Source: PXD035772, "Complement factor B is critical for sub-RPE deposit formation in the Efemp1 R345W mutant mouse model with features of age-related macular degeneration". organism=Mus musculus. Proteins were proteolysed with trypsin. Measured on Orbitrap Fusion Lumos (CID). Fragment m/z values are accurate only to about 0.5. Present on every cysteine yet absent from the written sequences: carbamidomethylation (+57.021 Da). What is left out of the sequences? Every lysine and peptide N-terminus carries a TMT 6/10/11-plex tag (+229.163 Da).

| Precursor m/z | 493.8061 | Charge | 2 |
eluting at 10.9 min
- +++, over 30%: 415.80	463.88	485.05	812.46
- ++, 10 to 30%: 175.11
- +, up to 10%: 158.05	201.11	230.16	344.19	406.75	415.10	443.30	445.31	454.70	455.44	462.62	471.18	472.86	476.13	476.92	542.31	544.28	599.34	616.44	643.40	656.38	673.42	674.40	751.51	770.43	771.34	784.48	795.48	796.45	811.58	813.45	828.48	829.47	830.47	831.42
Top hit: NVVGGRR
Estimated confidence: 99%
Modified residues: only the fixed ones
Elemental formula: C38[13C]4H76N15[15N]O11
Error: -0.8 ppm
Explained intensity: 55%
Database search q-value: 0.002
Source protein: 14-3-3 protein theta (Ywhaq, P68254)
Organism: Mus musculus
Residues whose order the peaks leave open: none
Assigned peaks:
* 175.11 = y1
* 445.31 = y4
* 544.28 = y5
* 643.40 = y6
* 344.19 = b1
* 443.30 = b2
* 542.31 = b3
* 599.34 = b4
* 656.38 = b5
* 812.46 = b6
* 406.75 = b6^2
* 784.48 = a6
* 485.05 = p-18^2
* 813.45 = b6+i